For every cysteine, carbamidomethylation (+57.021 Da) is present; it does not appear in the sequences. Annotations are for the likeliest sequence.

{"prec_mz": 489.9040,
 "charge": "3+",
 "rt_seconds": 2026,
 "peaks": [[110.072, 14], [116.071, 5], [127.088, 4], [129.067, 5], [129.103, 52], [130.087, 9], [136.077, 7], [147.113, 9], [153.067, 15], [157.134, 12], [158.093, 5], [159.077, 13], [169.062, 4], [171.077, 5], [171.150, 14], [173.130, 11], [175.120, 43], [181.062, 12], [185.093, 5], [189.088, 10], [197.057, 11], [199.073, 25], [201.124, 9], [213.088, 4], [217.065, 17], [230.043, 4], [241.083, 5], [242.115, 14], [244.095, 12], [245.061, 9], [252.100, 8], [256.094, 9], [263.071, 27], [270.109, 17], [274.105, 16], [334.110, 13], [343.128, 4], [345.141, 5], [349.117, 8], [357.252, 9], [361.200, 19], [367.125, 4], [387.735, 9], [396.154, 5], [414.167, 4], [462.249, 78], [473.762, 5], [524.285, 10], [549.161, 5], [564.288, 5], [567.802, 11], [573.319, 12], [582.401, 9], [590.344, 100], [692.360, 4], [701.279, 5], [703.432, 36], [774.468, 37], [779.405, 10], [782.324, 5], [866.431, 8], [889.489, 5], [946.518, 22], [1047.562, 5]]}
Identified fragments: 175.120: y1+ +R, 361.200: y2+ +W, 462.249: y3+ +T, 590.344: y4+ +K, 703.432: y5+ +I, 774.468: y6+ +A, 387.735: y6++, 889.489: y7+ +D, 946.518: y8+ +G, 473.762: y8++, 1047.562: y9+ +T, 524.285: y9++, 567.802: y10++ +S, 263.071: b2+ +M[Oxidation]D, 334.110: b3+ +A, 158.093: y1-NH3+, 573.319: y4-NH3+, 199.073: b2-CH4SO+, 245.061: b2-H2O+, 270.109: b3-CH4SO+, 701.279: b8-CH4SO+, 159.077: internal AS, 171.077: internal ST-H2O, 189.088: internal ST, 244.095: internal GDA, 256.094: internal DAS-H2O, 274.105: internal DAS, 345.141: internal TGDA
Putative peptide: M[Oxidation]DASTGDAIKTWR
Confidence: near certain
Runners-up: none
Modified residues: oxidation on M1 | Elemental formula: C61H98N18O22S | Monoisotopic mass: 1466.6824 Da | Error: +5.3 ppm | Share of listed intensity explained: 63% | Bond coverage: 11 of 12 | Observed mass: 1466.690 Da | Order not shown by the fragments: M1-D2

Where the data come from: The sample was taken from Homo sapiens. Proteolysis was carried out with trypsin. Which fragmentation method? HCD.